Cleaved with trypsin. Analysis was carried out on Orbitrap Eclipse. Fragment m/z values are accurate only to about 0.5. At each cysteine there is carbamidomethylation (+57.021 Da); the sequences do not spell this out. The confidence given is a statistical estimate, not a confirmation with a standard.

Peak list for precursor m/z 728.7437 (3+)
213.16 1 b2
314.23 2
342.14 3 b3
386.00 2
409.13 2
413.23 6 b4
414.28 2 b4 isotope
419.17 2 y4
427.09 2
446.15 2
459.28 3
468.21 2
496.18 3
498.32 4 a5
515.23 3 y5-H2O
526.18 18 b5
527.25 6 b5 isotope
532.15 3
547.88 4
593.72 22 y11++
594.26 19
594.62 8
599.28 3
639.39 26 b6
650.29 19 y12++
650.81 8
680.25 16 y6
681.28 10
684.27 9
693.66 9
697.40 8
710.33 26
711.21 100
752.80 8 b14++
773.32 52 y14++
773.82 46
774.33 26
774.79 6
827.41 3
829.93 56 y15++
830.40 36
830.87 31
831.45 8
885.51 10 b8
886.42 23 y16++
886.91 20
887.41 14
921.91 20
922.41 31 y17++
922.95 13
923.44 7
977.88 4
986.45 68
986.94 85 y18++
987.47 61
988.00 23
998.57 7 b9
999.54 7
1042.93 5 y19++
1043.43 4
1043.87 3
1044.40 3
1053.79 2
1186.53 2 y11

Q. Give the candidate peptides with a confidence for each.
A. VLEALIVFLNAHLAFNSANK
Estimated probability: 99%